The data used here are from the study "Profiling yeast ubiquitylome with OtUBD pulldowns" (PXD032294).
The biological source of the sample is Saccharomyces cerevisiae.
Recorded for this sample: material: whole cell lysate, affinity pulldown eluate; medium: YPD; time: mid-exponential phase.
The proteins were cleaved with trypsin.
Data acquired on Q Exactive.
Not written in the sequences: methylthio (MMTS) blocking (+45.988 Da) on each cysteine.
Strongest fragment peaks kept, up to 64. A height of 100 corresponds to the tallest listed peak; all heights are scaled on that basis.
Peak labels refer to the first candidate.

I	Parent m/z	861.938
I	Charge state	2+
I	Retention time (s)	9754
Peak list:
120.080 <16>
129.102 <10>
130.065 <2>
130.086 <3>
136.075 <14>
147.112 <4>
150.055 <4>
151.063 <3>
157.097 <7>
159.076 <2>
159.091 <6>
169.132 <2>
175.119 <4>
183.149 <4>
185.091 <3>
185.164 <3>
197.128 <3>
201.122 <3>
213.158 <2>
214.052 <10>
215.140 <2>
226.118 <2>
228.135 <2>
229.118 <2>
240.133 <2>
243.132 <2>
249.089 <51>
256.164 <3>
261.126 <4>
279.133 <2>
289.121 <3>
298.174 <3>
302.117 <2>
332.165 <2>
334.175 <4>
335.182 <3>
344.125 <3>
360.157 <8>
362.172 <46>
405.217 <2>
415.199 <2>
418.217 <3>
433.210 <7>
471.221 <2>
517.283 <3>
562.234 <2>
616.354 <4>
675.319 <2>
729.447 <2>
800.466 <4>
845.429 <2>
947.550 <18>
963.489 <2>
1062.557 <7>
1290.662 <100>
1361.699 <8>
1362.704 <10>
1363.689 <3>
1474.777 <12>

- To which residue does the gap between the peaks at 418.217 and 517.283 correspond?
  The gap is 99.066, which matches valine (V), residue mass 99.068.

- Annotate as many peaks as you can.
  - 175.119: y1
- 418.217: y3
- 517.283: y4
- 616.354: y5
- 729.447: y6
- 800.466: y7
- 947.550: y8
- 1062.557: y9
- 1290.662: y11
- 1361.699: y12
- 1474.777: y13
- 249.089: b2
- 362.172: b3
- 433.210: b4
- 185.091: b2-CH4SO
- 298.174: b3-CH4SO
- 415.199: b4-H2O
- 334.175: a3
- 405.217: a4
- 129.102: internal-VG-CO
- 157.097: internal-VG
- 185.164: internal-IV-CO
- 213.158: internal-IV
- 256.164: internal-VVG
- 261.126: internal-M[Oxidation]L
- 332.165: internal-M[Oxidation]LA
- 344.125: internal-PMD
- 562.234: internal-PMDFA
- 120.080: immonium F
- 159.091: immonium W
- 1362.704: y12 iso1

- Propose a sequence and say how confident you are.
  TM[Oxidation]LAPMDFAIVVGWR
Assignment confidence: near certain
Also possible: none close

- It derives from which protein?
  Fatty acid synthase subunit beta (FAS1, P07149), residues 1318 to 1332.

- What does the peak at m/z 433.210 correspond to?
  That peak, m/z 433.210, is b4: the first 4 residues (TMLA), charge 1+.

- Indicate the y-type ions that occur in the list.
  y1, y3, y4, y5, y6, y7, y8, y9, y11, y12 and y13.

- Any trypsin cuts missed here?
  None present.